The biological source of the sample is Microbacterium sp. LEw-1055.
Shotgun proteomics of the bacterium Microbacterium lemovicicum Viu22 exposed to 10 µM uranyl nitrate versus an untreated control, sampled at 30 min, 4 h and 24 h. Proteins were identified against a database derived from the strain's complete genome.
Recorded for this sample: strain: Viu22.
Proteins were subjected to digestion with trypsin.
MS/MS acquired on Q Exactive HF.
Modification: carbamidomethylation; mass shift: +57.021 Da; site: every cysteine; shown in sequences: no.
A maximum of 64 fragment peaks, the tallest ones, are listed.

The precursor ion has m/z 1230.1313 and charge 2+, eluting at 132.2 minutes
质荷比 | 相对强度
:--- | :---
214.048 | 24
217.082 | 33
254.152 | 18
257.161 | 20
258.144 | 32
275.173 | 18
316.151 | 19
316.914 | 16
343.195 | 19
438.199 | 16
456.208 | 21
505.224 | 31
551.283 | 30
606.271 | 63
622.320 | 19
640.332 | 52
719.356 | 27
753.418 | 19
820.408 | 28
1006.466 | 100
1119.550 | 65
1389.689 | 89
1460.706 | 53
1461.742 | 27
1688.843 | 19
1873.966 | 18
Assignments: 275.173 y2+ +QK | 505.224 y4+ +DD | 606.271 y5+ +T | 719.356 y6+ +L | 820.408 y7+ +T | 1006.466 y9+ +GE | 1119.550 y10+ +I | 1389.689 y13+ +GNV | 1460.706 y14+ +A | 1688.843 y16+ +DL | 217.082 b2+ +SE | 316.151 b3+ +V | 257.161 y2-H2O+ | 258.144 y2-NH3+ | 456.208 b5-H2O+ | 640.332 b7-H2O+ | 753.418 b8-H2O+ | 343.195 int GTLA
Candidate sequences:
1) SEVGTLALDLAGNVIGETLTDDQK (0.99)
Share of listed intensity explained: 81% | Neutral mass: 2458.248 Da | Residues whose order the peaks leave open: S1-E2, G4-L8, D9-L10, G12-V14, G16-E17, Q23-K24